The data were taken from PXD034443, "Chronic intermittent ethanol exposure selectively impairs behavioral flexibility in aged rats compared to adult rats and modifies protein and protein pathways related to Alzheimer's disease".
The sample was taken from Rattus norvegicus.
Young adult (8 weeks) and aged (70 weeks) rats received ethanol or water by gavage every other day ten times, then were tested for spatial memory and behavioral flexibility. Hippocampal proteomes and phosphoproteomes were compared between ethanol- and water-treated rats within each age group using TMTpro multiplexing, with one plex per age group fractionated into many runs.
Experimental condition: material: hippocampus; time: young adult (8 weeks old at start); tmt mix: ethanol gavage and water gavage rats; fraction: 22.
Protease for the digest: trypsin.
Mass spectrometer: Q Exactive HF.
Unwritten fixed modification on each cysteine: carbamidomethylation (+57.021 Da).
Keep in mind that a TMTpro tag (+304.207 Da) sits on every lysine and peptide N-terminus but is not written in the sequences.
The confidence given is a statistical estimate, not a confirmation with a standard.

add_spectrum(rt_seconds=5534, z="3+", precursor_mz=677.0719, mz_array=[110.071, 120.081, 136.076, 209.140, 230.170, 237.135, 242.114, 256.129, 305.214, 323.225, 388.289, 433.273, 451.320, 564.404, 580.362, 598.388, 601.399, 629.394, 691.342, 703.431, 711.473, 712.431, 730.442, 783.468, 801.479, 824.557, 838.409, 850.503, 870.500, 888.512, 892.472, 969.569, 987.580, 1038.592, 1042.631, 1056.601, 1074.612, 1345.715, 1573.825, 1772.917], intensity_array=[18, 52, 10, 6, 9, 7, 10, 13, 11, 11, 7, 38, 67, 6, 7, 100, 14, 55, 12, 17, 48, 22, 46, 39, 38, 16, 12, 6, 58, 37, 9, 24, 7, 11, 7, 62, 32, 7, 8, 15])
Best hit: QPVTASVSMLIFK, very strong
Modified residues: only the fixed ones | Monoisotopic mass: 2028.1939 Da | Precursor error: +0.0 ppm | Matched intensity: 79% | Cleavages seen: 11 of 12 | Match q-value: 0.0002 | From protein: Enoyl-[acyl-carrier-protein] reductase, mitochondrial (Mecr, Q9Z311) | Position in protein: 291-303 | Protein's organism: Rattus norvegicus | Measured neutral mass: 2028.194 Da | Order not fixed by the main ion series: P2-V3
Peak annotations: 120.081 imm(F), 305.214 cleaved tag, 433.273 b1, 451.320 y1, 598.388 y2, 601.399 a3, 629.394 b3, 711.473 y3, 712.431 b4-H2O, 730.442 b4, 783.468 b5-H2O, 801.479 b5, 824.557 y4, 870.500 b6-H2O, 888.512 b6, 969.569 b7-H2O, 987.580 b7, 1042.631 y6, 1056.601 b8-H2O, 1074.612 b8